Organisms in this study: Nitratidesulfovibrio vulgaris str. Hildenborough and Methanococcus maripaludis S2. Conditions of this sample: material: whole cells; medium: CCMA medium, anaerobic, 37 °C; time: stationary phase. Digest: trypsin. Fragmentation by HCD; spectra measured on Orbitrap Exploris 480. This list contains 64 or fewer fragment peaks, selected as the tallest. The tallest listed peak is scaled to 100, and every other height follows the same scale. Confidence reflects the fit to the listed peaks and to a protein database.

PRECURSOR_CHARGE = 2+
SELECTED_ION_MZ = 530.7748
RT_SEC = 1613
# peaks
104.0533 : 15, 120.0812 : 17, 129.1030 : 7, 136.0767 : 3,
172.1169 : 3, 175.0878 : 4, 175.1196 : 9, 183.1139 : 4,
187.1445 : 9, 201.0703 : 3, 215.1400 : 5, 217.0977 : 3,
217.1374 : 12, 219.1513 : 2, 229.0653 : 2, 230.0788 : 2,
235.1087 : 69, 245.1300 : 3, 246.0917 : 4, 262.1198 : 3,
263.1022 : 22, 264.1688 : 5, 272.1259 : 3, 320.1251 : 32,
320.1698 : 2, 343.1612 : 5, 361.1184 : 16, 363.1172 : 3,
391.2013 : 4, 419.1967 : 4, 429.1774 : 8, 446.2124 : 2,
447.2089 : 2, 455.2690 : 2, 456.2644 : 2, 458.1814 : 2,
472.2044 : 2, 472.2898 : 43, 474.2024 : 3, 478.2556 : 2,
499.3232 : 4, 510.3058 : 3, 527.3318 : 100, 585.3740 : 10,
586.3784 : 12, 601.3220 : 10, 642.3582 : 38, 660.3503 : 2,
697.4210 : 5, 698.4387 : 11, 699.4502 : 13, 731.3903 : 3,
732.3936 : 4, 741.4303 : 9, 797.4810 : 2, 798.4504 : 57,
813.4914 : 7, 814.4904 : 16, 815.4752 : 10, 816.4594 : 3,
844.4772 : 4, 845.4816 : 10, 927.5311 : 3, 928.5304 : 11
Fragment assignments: y1 at 175.12, y5 at 527.33, y5++ at 264.17, y6 at 642.36, y7 at 741.43, y8 at 798.45, b2 at 263.10, b3 at 320.13, b4 at 419.20, y5-NH3 at 510.31, a2 at 235.11, a4 at 391.20, internal-GVD at 272.13, imm. F at 120.08
Best hit: DFGVDPALAR
How sure: 90%
PTMs: none
Elemental formula: C47H73N13O15
Monoisotopic mass: 1059.5349 Da
Mass error: +0.1 ppm
Matched intensity: 54%
Source protein: Glycerol-3-phosphate dehydrogenase (DVU_3132, Q726H6)
Taxon: Nitratidesulfovibrio vulgaris
Probably mixed in: MNDLIPISR, 2+, precursor 529.79. Ions: b2 at 246.09, b3 at 361.12, y4 at 472.29, b4 at 474.20, y5 at 585.37, y7 at 813.49, y8 at 927.53